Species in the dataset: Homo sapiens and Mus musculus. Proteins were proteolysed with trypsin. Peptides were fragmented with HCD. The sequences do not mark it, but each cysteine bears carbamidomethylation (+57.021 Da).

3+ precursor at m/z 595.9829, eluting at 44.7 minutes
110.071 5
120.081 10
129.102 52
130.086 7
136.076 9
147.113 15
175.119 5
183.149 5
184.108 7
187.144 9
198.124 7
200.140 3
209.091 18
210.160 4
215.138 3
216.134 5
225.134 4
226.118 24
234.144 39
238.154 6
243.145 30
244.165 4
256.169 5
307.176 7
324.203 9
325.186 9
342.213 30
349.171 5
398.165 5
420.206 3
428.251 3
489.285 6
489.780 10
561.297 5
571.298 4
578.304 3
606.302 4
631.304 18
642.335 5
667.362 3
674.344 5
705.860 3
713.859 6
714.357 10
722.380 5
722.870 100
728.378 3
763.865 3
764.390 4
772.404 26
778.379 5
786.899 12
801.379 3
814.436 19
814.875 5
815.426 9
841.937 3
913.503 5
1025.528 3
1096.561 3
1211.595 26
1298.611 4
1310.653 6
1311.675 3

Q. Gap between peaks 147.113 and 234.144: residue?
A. Gap: 87.031 | Match: serine (S) | Residue mass: 87.032

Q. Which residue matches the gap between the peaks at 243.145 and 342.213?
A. gap=99.068; residue=valine (V); residue mass=99.068

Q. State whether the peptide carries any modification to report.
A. No.

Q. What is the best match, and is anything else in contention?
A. NKVPWNRLFPNADSK (0.99)

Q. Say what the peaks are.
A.
147.113 → y1 +K
234.144 → y2 +S
349.171 → y3 +D
420.206 → y4 +A
631.304 → y6 +PN
778.379 → y7 +F
674.344 → y11(2+)
722.870 → y12(2+) +P
772.404 → y13(2+) +V
243.145 → b2 +NK
342.213 → b3 +V
129.102 → y1-H2O
130.086 → y1-NH3
216.134 → y2-H2O
713.859 → y12-H2O(2+)
714.357 → y12-NH3(2+)
225.134 → b2-H2O
226.118 → b2-NH3
324.203 → b3-H2O
325.186 → b3-NH3
398.165 → int(PNAD)
667.362 → int(PWNRL)
814.436 → int(PWNRLF)
120.081 → immonium F

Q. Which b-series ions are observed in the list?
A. b2 and b3.

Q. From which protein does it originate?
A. Mitogen-activated protein kinase 1 (MAPK1, P28482, Homo sapiens), residues 271 to 285; number of other genes with the same peptide: 1.

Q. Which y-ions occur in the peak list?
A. y1, y2, y3, y4, y6, y7, y11, y12 and y13.

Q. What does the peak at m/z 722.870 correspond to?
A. It is y12(2+) at m/z 722.870: the last 12 residues (PWNRLFPNADSK), charge 2+.